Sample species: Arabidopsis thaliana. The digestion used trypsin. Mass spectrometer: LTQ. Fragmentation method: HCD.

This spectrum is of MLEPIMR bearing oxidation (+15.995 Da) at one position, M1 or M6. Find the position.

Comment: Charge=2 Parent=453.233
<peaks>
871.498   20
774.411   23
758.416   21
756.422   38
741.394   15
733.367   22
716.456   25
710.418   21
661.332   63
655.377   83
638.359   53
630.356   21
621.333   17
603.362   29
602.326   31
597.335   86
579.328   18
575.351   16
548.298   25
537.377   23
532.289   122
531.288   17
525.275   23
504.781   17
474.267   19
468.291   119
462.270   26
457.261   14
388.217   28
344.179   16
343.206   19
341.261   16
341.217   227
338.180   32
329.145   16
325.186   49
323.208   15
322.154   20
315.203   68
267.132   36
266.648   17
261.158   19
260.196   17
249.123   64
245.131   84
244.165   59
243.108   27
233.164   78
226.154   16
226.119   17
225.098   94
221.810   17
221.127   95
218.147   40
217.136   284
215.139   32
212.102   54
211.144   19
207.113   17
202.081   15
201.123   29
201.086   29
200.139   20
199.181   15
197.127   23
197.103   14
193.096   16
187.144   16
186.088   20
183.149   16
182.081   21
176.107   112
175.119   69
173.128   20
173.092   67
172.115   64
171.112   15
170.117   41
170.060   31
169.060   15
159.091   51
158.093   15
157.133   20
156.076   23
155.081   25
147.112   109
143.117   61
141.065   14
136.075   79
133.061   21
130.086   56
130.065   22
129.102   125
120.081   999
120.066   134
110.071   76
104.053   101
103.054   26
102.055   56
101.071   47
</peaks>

M6 fits b_2 at 245.131, y_4 at 532.289 and y_5 at 661.332; the alternative, M1, fails to. The residue carrying it is M6: MLEPIM(+15.99)R.

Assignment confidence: confident, 98%
Peak assignments: 175.119 [y_1], 322.154 [y_2], 532.289 [y_4], 266.648 [y_4^2], 661.332 [y_5], 774.411 [y_6], 245.131 [b_2], 158.093 [y_1-NH3], 468.291 [y_4-CH4SO], 597.335 [y_5-CH4SO], 710.418 [y_6-CH4SO], 217.136 [a_2], 102.055 [imm. E], 104.053 [imm. M]